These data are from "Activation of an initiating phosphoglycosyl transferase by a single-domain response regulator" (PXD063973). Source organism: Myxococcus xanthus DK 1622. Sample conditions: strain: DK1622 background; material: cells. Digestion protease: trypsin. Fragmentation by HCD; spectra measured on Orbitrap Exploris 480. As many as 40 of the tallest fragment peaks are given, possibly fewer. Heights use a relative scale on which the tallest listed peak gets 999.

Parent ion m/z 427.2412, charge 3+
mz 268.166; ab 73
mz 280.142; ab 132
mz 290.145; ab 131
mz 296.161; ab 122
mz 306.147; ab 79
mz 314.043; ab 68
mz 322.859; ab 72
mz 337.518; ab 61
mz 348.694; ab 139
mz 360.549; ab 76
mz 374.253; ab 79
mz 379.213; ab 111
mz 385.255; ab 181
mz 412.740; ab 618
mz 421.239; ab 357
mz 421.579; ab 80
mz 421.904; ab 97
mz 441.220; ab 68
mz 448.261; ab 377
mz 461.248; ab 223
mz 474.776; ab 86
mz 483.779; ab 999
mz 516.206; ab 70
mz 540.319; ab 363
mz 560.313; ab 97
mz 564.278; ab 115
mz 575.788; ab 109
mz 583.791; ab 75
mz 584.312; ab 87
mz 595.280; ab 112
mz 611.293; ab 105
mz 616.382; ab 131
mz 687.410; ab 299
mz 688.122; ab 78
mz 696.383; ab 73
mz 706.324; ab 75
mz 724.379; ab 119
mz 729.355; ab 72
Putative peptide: EALAAHAELAKR
Match confidence: confident
Modified residues: none | Formula: C55H94N18O17 | Share of listed intensity explained: 59% | Order not shown by the fragments: E1-A2, E8-L9, A10-R12
Assignments: 483.779: y9++; 412.740: y7++; 448.261: y8++; 540.319: y10++; 421.239: p-H2O+++; 687.410: y6+; 280.142: internal-AAH; 616.382: y5+; 296.161: b3-H2O+; 474.776: y9-H2O++; 374.253: y3+; 360.549: y10+++